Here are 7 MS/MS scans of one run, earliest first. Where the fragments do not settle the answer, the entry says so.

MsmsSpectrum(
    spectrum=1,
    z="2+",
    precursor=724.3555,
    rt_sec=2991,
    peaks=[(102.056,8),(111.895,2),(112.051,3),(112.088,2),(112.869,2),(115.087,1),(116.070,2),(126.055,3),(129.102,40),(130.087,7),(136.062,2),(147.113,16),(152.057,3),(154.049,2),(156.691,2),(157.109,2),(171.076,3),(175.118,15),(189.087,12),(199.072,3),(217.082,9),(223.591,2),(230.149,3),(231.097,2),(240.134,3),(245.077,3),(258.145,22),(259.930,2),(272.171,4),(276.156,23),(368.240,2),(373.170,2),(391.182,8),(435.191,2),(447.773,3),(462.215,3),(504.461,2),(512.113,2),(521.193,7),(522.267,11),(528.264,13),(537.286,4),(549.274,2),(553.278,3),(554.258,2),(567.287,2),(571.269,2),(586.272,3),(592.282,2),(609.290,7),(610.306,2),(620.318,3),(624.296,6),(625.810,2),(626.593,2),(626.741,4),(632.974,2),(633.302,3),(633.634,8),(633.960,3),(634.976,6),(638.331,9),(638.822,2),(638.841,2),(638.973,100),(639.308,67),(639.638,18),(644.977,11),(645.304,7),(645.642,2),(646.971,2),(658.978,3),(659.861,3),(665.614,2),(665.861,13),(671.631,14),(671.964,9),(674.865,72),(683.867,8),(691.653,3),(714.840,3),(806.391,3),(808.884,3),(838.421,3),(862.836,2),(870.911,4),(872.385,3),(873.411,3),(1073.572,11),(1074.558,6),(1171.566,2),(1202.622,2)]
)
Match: TKRSS(+79.97)VVFADEK picked at isotope +1 - weak / TKRS(+79.97)SVVFADEK picked at isotope +1 - very weak
Peak annotations, taking the likeliest candidate: [(102.056, "immonium E"), (112.088, "immonium R-NH3"), (129.102, "y1-H2O"), (130.087, "y1-NH3"), (147.113, "y1"), (230.149, "b2"), (258.145, "y2-H2O"), (276.156, "y2"), (368.240, "b3-H2O"), (373.170, "y3-H2O"), (391.182, "y3"), (462.215, "y4"), (537.286, "b10-H3PO4^2"), (586.272, "b10^2"), (609.290, "y5"), (674.865, "parent-H3PO4^2"), (714.840, "parent-H2O^2"), (838.421, "b7"), (1073.572, "b10-H3PO4"), (1171.566, "b10"), (1202.622, "b11-H3PO4")]

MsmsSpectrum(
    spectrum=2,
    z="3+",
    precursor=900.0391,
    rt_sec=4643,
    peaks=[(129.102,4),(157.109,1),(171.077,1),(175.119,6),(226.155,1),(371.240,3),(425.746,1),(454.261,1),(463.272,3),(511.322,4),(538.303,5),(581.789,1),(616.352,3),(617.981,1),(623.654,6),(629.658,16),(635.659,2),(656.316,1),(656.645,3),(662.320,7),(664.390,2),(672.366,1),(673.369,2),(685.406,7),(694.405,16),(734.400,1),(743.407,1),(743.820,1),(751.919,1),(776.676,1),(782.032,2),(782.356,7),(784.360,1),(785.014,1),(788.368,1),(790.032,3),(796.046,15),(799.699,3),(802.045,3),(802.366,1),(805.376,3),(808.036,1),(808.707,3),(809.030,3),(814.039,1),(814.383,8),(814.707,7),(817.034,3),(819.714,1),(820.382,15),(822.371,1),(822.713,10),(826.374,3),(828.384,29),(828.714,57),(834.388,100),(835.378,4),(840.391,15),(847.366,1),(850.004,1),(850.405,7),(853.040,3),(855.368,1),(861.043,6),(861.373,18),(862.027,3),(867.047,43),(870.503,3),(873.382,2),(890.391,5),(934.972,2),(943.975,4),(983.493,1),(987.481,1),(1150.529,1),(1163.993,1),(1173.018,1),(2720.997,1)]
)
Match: DNS(+79.97)NSDS(+79.97)EGEDRRPAGPPREPVR picked at isotope +1 - weak / DNSNS(+79.97)DS(+79.97)EGEDRRPAGPPREPVR picked at isotope +1 - very weak
Peak annotations, taking the likeliest candidate: [(157.109, "y1-H2O"), (175.119, "y1"), (371.240, "y3"), (425.746, "y7^2"), (454.261, "y8^2"), (538.303, "y10^2"), (616.352, "y11^2"), (685.406, "y12-H2O^2"), (694.405, "y12^2"), (743.407, "y13-NH3^2"), (751.919, "y13^2"), (867.047, "parent-H3PO4^3"), (943.975, "y17-H3PO4^2")]

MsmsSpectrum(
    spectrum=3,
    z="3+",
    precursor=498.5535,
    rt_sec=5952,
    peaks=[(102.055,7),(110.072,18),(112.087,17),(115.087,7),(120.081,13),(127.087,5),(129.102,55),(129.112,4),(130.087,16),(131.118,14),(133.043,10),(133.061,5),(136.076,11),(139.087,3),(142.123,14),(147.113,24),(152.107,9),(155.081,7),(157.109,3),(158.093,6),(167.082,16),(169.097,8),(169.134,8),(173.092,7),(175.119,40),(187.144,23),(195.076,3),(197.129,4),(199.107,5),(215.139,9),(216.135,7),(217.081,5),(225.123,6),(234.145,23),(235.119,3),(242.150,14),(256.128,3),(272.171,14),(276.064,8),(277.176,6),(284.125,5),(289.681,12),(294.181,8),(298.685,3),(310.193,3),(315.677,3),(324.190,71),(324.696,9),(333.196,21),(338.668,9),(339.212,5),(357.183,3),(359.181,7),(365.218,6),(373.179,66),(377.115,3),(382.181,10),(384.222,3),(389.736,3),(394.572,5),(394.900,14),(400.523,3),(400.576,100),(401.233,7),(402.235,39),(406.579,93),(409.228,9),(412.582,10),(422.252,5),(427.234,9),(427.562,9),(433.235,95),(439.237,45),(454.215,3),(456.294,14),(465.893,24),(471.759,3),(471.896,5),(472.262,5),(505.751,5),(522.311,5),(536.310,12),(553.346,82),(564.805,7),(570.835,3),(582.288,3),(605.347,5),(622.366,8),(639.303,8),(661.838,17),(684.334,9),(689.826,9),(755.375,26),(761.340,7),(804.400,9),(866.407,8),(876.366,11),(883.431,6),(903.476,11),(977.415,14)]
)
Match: RS(+79.97)LT(+79.97)RS(+79.97)PPAIR - strong
Error: +2.2 ppm
Cleavages seen: 3 of 10
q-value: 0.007
Peak annotations: [(112.087, "immonium R-NH3"), (129.112, "a1"), (157.109, "y1-H2O"), (158.093, "y1-NH3"), (175.119, "y1"), (277.176, "y5^2"), (338.668, "b5-H3PO4^2"), (339.212, "b3-H3PO4"), (389.736, "y7-H3PO4^2"), (456.294, "y4"), (465.893, "parent-H3PO4^3"), (536.310, "y5-NH3"), (553.346, "y5"), (622.366, "y6-H3PO4")]

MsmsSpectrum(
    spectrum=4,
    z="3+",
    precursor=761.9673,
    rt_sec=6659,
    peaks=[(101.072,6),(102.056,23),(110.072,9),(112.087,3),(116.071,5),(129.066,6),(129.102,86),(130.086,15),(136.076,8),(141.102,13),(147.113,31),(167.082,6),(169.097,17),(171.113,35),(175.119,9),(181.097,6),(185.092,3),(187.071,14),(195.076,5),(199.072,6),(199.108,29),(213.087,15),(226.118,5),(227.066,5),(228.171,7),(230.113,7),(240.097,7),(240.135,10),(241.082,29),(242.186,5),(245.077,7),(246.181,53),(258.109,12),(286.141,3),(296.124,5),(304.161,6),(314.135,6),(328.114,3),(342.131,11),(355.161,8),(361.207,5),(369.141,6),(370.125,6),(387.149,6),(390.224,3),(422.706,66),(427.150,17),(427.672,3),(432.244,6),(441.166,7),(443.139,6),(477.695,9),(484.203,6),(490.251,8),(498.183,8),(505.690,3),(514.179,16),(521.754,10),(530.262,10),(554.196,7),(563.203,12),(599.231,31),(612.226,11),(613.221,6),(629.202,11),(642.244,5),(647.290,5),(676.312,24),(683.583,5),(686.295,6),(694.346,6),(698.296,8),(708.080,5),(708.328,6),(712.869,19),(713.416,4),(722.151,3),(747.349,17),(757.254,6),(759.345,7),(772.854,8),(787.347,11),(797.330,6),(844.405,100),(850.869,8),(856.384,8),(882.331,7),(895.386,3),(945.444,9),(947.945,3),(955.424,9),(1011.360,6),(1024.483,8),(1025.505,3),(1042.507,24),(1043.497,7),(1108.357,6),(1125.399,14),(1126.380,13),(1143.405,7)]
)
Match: QEEGADAS(+79.97)EEDPTPAGEEDVK picked at isotope +1 - very strong
Cleavages seen: 11 of 20
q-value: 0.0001
Peak annotations: [(101.072, "a1"), (102.056, "immonium E"), (129.066, "GA internal"), (129.102, "y1-H2O"), (130.086, "y1-NH3"), (141.102, "PA-CO internal"), (147.113, "y1"), (169.097, "PA internal"), (171.113, "PT-CO internal"), (181.097, "PT-H2O internal"), (185.092, "DP-CO internal"), (187.071, "EG internal"), (199.108, "PT internal"), (213.087, "DP internal"), (226.118, "PAG internal"), (227.066, "ED-H2O internal"), (228.171, "y2-H2O"), (230.113, "a2"), (240.097, "b2-H2O"), (241.082, "b2-NH3"), (245.077, "ED internal"), (246.181, "y2"), (258.109, "b2"), (296.124, "DPT-H2O internal"), (314.135, "DPT internal"), (342.131, "EDP internal"), (355.161, "PAGE internal"), (361.207, "y3"), (369.141, "b3-H2O"), (370.125, "b3-NH3"), (387.149, "b3"), (422.706, "y8^2"), (427.150, "b4-NH3"), (484.203, "PAGEE internal"), (490.251, "y4"), (498.183, "b5-NH3"), (521.754, "y10^2"), (599.231, "PAGEED internal"), (612.226, "b6-H2O"), (676.312, "y6"), (747.349, "y7"), (844.405, "y8"), (945.444, "y9"), (1024.483, "y10-H2O"), (1042.507, "y10"), (1108.357, "b10-H2O"), (1143.405, "b11-H3PO4")]

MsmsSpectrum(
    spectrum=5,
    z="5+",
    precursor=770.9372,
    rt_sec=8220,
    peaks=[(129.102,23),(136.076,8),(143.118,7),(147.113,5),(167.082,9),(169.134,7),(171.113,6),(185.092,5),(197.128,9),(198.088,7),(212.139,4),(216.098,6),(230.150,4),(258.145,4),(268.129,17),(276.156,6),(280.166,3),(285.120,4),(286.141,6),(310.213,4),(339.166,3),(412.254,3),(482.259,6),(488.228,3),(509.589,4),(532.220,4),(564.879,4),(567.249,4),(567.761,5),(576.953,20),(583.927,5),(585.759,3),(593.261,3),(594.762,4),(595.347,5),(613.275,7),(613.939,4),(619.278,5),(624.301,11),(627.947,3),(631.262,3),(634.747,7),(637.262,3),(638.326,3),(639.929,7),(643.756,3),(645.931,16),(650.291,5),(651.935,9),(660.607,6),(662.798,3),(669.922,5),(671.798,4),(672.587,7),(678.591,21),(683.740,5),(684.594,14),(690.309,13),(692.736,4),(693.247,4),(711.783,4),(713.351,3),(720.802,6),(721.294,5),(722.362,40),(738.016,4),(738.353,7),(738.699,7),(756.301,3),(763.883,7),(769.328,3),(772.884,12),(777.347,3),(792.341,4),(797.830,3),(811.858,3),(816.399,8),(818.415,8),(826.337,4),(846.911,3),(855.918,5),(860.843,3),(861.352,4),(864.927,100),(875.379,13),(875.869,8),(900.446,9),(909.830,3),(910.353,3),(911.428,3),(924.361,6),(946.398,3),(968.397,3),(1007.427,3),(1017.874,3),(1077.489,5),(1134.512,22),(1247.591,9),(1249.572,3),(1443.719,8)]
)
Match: KTS(+79.97)IKS(+79.97)HMSGS(+79.97)PGPGGSNTAPSTPVIGGSDKPGMEEK - weak / KTS(+79.97)IKS(+79.97)HMS(+79.97)GSPGPGGSNTAPSTPVIGGSDKPGMEEK - very weak / KTS(+79.97)IKSHMS(+79.97)GS(+79.97)PGPGGSNTAPSTPVIGGSDKPGMEEK - very weak
Peak annotations, taking the likeliest candidate: [(129.102, "y1-H2O"), (143.118, "IG-CO internal"), (147.113, "y1"), (167.082, "PS-H2O internal"), (169.134, "PV-CO internal"), (171.113, "IG internal"), (185.092, "PS internal"), (197.128, "PV internal"), (198.088, "NT-H2O internal"), (212.139, "b2-H2O"), (216.098, "NT internal"), (230.150, "b2"), (258.145, "y2-H2O"), (268.129, "PST-H2O internal"), (276.156, "y2"), (286.141, "PST internal"), (310.213, "PVI internal"), (412.254, "b4-H3PO4"), (482.259, "PSTPV internal"), (488.228, "b8-H3PO4^2"), (564.879, "b15^3"), (567.761, "y11^2"), (576.953, "y17^3"), (593.261, "y5"), (595.347, "PSTPVI internal"), (624.301, "y12^2"), (638.326, "b5"), (643.756, "b11-H3PO4^2"), (683.740, "b11-H2O^2"), (684.594, "b19^3"), (690.309, "y6"), (692.736, "b11^2"), (713.351, "y14-H2O^2"), (722.362, "y14^2"), (763.883, "y15-H2O^2"), (772.884, "y15^2"), (797.830, "b15-H3PO4^2"), (816.399, "y16^2"), (818.415, "y7"), (826.337, "b16-H3PO4^2"), (855.918, "y17-H2O^2"), (864.927, "y17^2"), (900.446, "y18^2"), (909.830, "b17-H2O^2"), (1017.874, "b19-NH3^2"), (1077.489, "y10"), (1134.512, "y11"), (1247.591, "y12"), (1443.719, "y14")]

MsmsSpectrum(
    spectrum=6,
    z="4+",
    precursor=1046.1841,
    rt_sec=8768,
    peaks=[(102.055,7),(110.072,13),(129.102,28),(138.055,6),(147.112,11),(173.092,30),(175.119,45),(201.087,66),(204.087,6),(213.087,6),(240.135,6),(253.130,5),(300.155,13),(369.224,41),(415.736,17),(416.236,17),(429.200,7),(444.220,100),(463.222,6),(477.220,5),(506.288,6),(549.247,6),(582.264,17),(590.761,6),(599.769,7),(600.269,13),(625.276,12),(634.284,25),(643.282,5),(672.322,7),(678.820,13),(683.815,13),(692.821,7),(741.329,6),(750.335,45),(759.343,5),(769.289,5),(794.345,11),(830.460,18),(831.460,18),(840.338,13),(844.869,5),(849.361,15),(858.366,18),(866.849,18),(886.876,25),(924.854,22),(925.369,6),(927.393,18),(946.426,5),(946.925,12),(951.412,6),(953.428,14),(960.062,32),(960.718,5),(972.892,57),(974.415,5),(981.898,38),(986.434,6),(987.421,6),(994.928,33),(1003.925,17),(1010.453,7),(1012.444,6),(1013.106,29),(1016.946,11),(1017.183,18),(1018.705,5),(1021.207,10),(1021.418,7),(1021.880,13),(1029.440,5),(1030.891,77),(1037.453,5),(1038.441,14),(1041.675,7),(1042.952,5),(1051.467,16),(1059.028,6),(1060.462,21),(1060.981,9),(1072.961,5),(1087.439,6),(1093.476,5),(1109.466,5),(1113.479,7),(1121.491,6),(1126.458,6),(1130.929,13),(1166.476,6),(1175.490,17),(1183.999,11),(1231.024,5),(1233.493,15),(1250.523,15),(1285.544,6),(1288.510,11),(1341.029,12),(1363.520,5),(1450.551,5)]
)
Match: AEVEKDSGHGSTSVDSEGFSIPDTGSHC(+57.02)SSEYAASS(+79.97)PGDR picked at isotope +2 - moderate / AEVEKDSGHGSTSVDSEGFSIPDTGSHC(+57.02)SSEYAAS(+79.97)SPGDR picked at isotope +2 - very weak
Peak annotations, taking the likeliest candidate: [(102.055, "immonium E"), (110.072, "immonium H"), (173.092, "a2"), (175.119, "y1"), (201.087, "b2"), (213.087, "PD internal"), (300.155, "b3"), (429.200, "b4"), (444.220, "y4"), (477.220, "b9^2"), (549.247, "b11^2"), (590.761, "b12-H2O^2"), (599.769, "b12^2"), (600.269, "y6-H3PO4"), (634.284, "b13-H2O^2"), (643.282, "b13^2"), (672.322, "b6"), (683.815, "b14-H2O^2"), (692.821, "b14^2"), (741.329, "b7-H2O"), (750.335, "b15^2"), (759.343, "b7"), (769.289, "y7"), (840.338, "y8"), (849.361, "b17-H2O^2"), (858.366, "b17^2"), (886.876, "b18^2"), (924.854, "y17^2"), (951.412, "b19-H2O^2"), (953.428, "b9"), (981.898, "y19-H3PO4^2"), (994.928, "b20-H2O^2"), (1003.925, "b20^2"), (1010.453, "b10"), (1021.880, "y19-H2O^2"), (1030.891, "y19^2"), (1038.441, "y20-H3PO4^2"), (1051.467, "b21-H2O^2"), (1060.462, "b21^2"), (1087.439, "y20^2"), (1121.491, "y11-H3PO4"), (1130.929, "y21^2"), (1183.999, "y23-H3PO4^2"), (1285.544, "b13"), (1288.510, "y24-H2O^2"), (1341.029, "y25^2")]

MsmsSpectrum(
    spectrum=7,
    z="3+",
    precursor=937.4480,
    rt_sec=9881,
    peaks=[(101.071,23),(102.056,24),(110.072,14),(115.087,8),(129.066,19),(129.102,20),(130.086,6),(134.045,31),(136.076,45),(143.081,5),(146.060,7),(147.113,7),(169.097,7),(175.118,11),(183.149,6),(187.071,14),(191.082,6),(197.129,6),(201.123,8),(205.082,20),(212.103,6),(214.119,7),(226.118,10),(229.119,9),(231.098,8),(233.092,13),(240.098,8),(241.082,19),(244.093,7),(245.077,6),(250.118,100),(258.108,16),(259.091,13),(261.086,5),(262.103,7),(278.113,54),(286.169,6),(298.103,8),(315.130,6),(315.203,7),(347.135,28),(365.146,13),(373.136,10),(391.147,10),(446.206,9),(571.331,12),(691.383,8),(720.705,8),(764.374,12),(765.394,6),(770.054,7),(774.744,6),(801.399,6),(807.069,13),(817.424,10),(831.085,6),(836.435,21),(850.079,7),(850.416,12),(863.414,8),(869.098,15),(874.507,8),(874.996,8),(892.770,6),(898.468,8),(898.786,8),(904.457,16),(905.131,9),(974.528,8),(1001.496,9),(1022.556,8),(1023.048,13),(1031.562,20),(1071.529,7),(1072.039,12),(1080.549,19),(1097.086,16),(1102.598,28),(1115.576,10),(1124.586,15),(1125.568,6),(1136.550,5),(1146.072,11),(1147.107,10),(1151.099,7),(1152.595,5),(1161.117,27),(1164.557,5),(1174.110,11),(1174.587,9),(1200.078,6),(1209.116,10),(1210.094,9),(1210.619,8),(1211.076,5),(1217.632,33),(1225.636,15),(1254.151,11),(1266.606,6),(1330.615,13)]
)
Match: NYSVGSRPLKPLS(+79.97)PLRAQDMQEGAD picked at isotope +1 - very strong
Cleavages seen: 12 of 24
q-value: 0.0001
Peak annotations: [(101.071, "immonium Q"), (102.056, "immonium E"), (129.066, "GA internal"), (134.045, "y1"), (136.076, "immonium Y"), (187.071, "y2-H2O"), (205.082, "y2"), (240.098, "QE-H2O internal"), (244.093, "y3-H2O"), (250.118, "a2"), (258.108, "QE internal"), (261.086, "b2-NH3"), (262.103, "y3"), (278.113, "b2"), (315.130, "AQD internal"), (347.135, "b3-H2O"), (365.146, "b3"), (373.136, "y4-H2O"), (391.147, "y4"), (446.206, "b4-H2O"), (691.383, "b13-H3PO4^2"), (764.374, "b7"), (836.435, "b15-H2O^2"), (874.507, "b16-H3PO4^2"), (904.457, "parent-H3PO4^3"), (1023.048, "b18^2"), (1031.562, "b19-H3PO4^2"), (1072.039, "b19-NH3^2"), (1080.549, "b19^2"), (1097.086, "b20-H3PO4^2"), (1102.598, "b10"), (1124.586, "y21-H3PO4^2"), (1136.550, "y20-NH3^2"), (1146.072, "b20^2"), (1161.117, "b21-H3PO4^2"), (1164.557, "y21-H2O^2"), (1174.110, "y22-H3PO4^2"), (1210.094, "b21^2"), (1217.632, "y23-H3PO4^2"), (1225.636, "b22-H3PO4^2"), (1254.151, "b23-H3PO4^2"), (1266.606, "y23^2"), (1330.615, "y12")]

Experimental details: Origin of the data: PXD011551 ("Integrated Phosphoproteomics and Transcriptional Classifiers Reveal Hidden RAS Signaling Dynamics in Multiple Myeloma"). The sample derives from Homo sapiens. Conditions of this sample: health: multiple myeloma; strain: MM.1S; extract: phosphopeptide enrichment (Fe3+-IMAC). The peptides result from digestion with trypsin. The measurements used Q Exactive Plus as the mass spectrometer and HCD for fragmentation.